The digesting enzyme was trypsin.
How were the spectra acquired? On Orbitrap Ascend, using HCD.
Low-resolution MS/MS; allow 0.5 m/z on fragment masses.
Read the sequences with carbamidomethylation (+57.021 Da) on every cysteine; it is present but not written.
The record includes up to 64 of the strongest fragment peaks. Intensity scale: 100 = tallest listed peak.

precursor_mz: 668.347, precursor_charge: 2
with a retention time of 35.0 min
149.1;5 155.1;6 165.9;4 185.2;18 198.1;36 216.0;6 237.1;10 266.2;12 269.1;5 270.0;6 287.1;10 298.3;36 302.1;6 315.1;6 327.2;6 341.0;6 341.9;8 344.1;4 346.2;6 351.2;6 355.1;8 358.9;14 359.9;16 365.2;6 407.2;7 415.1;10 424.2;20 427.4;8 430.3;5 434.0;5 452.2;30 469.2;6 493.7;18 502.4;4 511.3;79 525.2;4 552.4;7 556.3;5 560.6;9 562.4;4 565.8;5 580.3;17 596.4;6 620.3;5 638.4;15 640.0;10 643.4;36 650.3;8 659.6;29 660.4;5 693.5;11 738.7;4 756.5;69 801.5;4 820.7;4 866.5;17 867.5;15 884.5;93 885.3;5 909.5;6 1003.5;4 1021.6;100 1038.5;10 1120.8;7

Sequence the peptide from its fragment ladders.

Precursor neutral mass is 1334.679 Da (m/z 668.347, charge state 2+).

y-ion series, C-terminus onward, starting at 19.018 (water plus a proton):
y ion 185.2: +166.2 = unidentified residues
y ion 298.3: +113.1 = L/I
y ion 427.4: +129.1 = E
y ion 556.3: +128.9 = E
y ion 643.4: +87.1 = S
y ion 756.5: +113.1 = L/I
y ion 884.5: +128.0 = K/Q
y ion 1021.6: +137.1 = H
y ion 1120.8: +99.2 = V
The whole peptide (MH+) lies 214.9 above the last y ion, matching a gap that fits K/Q + S, or N + T (order open)

b series, N-terminal residue first, counted from a proton (1.007):
b ion 216.0: +215.0 = a gap that fits K/Q + S, or N + T (order open)
b ion 315.1: +99.1 = V
b ion 452.2: +137.1 = H
b ion 580.3: +128.1 = K/Q
b ion 693.5: +113.2 = L/I
b ion 909.5: +216.0 = a gap that fits D + T, or E + S (order open)
b ion 1038.5: +129.0 = E
Going from the last b ion to the whole peptide (MH+ minus water): 279.2 = unidentified residues

Reading, N- to C-terminus: [215.0 Da]VH(K/Q)LSEEL[166.2 Da] (unresolved stretches are given as masses). Mass does not tell L from I, so L stands for either.

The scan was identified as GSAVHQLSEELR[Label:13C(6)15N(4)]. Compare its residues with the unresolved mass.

215.0: GSA, 215.091 by calculation
166.2: R[Label:13C(6)15N(4)], 166.109 by calculation
Peptide mass: 1334.682 Da (calculated).

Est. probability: 99%
Peak annotations: y1 (185.2); b3-H2O (198.1); b3 (216.0); y2 (298.3); b4 (315.1); a5 (424.2); y3 (427.4); b5 (452.2); y8++ (511.3); y4 (556.3); b6-H2O (562.4); b6 (580.3); y10++ (596.4); y11++ (640.0); y5 (643.4); parent-H2O++ (659.6); b7 (693.5); y6 (756.5); y7-H2O (866.5); y7 (884.5); b9 (909.5); y8-H2O (1003.5); y8 (1021.6); b10 (1038.5); y9 (1120.8)